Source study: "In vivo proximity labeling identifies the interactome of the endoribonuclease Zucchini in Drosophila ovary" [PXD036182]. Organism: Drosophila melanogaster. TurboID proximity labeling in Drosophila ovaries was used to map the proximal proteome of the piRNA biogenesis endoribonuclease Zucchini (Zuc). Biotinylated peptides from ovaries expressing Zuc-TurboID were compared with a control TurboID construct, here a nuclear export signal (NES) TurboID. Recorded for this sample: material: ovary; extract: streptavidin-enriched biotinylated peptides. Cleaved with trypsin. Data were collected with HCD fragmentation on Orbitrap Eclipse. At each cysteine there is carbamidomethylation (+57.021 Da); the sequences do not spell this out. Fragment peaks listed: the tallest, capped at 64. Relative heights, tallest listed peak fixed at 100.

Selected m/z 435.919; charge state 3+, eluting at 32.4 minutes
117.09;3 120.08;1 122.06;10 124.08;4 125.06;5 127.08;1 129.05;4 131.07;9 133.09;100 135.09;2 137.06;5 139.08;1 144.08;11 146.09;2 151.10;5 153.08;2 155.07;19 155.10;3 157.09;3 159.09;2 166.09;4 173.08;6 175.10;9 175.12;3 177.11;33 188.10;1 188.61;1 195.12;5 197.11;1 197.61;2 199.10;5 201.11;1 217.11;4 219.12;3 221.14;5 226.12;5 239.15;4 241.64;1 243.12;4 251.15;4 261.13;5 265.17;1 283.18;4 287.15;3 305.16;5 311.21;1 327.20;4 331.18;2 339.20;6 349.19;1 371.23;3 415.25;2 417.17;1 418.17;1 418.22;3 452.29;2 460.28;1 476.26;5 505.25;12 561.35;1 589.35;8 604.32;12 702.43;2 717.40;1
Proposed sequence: LHPQIIVSGWR (90%)
Elemental formula: C61H96N18O14; Theoretical neutral mass: 1304.7353 Da; Share of listed intensity explained: 14%; Cleavages seen: 7 of 10; Protein's organism: Drosophila melanogaster; Neutral mass: 1304.735 Da; Residues the ladder does not order: L1-H2, P3-Q4, G9-W10
Annotation:
159.09 imm(W)
175.12 y(1)
251.15 b(2)
418.22 y(3)
476.26 b(4)
505.25 y(4)
561.35 a(5)
589.35 b(5)
604.32 y(5)
702.43 b(6)
717.40 y(6)